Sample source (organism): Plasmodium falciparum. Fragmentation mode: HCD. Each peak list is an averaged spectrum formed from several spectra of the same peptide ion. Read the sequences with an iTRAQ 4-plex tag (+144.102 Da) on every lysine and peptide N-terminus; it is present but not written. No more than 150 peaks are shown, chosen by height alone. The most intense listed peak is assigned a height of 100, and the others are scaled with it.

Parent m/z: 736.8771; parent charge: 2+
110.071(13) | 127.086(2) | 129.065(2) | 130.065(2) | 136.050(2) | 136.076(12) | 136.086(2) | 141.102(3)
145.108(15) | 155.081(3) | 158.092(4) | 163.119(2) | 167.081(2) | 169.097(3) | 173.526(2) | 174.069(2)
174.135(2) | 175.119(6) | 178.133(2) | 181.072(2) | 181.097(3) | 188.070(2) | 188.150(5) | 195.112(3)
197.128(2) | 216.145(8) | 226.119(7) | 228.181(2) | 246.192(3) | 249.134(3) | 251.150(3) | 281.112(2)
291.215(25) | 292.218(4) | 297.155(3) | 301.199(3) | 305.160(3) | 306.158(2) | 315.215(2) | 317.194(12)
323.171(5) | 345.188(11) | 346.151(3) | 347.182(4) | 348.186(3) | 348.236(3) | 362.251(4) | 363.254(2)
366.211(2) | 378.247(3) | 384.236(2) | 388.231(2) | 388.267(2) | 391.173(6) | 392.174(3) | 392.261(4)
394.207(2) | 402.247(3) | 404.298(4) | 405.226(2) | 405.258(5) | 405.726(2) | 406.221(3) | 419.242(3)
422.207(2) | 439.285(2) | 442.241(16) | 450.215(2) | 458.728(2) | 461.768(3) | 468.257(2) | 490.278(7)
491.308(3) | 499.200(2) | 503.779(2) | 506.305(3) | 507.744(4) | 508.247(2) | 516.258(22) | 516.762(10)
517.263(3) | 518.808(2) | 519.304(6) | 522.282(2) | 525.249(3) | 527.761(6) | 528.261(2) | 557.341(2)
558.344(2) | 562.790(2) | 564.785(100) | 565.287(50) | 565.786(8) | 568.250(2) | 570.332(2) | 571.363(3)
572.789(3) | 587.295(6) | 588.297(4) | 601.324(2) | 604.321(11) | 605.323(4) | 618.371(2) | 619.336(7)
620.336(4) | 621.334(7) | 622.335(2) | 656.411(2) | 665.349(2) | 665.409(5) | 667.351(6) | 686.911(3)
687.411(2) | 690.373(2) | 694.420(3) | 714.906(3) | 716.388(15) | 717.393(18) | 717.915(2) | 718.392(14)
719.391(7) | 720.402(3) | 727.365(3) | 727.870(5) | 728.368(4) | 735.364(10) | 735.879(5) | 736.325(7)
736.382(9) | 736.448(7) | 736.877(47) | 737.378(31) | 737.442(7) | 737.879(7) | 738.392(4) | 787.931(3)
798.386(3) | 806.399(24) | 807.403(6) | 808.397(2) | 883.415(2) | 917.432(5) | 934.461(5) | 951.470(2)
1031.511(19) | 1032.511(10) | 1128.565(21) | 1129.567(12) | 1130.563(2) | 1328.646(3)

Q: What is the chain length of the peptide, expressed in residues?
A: 12 residues in total.

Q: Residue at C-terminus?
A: The residue is arginine (R).

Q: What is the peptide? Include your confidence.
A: AEPPQAMNALMR (0.99)

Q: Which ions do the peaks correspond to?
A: 564.785 [y10^2], 565.287 [y10^2 iso1], 736.877 [precursor^2], 737.378 [precursor^2 iso1], 806.399 [y7], 516.258 [y9^2], 1128.565 [y10], 1031.511 [y9], 442.241 [b3], 145.108 [intact tag], 317.194 [a2], 1129.567 [y10 iso1], 604.321 [y5], 345.188 [b2], 1032.511 [y9 iso1], 516.762 [y9^2 iso1], 216.145 [b1], 565.786 [y10^2 iso2], 226.119 [int. PQ], 737.879 [precursor^2 iso2], 490.278 [y4], 587.295 [y5-NH3], 807.403 [y7 iso1], 667.351 [b5], 175.119 [y1], 934.461 [y8], 917.432 [y8-NH3], 188.150 [a1], 727.870 [precursor-H2O^2], 323.171 [int. PPQ], 738.392 [precursor^2 iso3], 158.092 [y1-NH3], 588.297 [y5-NH3 iso1], 507.744 [y9-NH3^2], 728.368 [precursor-H2O^2 iso1], 605.323 [y5 iso1], 525.249 [int. PPQAM], 517.263 [y9^2 iso2], 195.112 [int. PP], 297.155 [int. PQA], 419.242 [y3], 306.158 [y2], 808.397 [y7 iso2], 394.207 [int. PPQA], 1130.563 [y10 iso2], 508.247 [y9-NH3^2 iso1]

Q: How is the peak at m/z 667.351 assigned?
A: It is b5 at m/z 667.351: the first 5 residues (AEPPQ), charge 1+.

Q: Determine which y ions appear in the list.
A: y1, y2, y3, y4, y5, y7, y8, y9 and y10.